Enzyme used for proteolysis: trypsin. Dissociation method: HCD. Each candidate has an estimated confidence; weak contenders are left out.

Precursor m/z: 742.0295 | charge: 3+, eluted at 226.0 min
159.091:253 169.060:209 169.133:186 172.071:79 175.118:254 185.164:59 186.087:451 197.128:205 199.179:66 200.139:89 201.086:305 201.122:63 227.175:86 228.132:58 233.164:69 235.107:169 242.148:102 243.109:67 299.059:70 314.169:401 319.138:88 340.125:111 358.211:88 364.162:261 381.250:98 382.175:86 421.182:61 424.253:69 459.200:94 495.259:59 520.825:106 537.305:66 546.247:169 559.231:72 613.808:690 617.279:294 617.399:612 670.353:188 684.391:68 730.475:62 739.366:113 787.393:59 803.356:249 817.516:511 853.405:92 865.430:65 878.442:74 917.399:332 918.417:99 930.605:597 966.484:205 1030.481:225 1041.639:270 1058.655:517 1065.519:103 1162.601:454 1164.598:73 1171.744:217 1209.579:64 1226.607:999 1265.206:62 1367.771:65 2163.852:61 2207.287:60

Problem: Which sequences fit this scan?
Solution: GQGNFFSFLPVLNWASM(+15.99)HR
ID confidence: almost certain, 99%
Lower-ranked matches: none found

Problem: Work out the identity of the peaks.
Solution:
159.09,imm. W
169.06,b2-17
175.12,y1
186.09,b2
243.11,b3
319.14,internal GNF
340.13,b4-17
358.21,internal FLP
364.16,internal FFS-18
382.18,internal FFS
424.25,internal PVLN
459.20,y7(2+)
495.26,internal FSFL
546.25,y4
613.81,y10(2+)
617.28,y5
670.35,y11(2+)
787.39,y13(2+)
803.36,y6
853.41,y7-64
917.40,y7
966.48,y8-64
1030.48,y8
1162.60,y10-64
1209.58,y10-17
1226.61,y10

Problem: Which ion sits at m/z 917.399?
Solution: What appears at m/z 917.399 is y7, namely the last 7 residues (NWASMHR), charge 1+.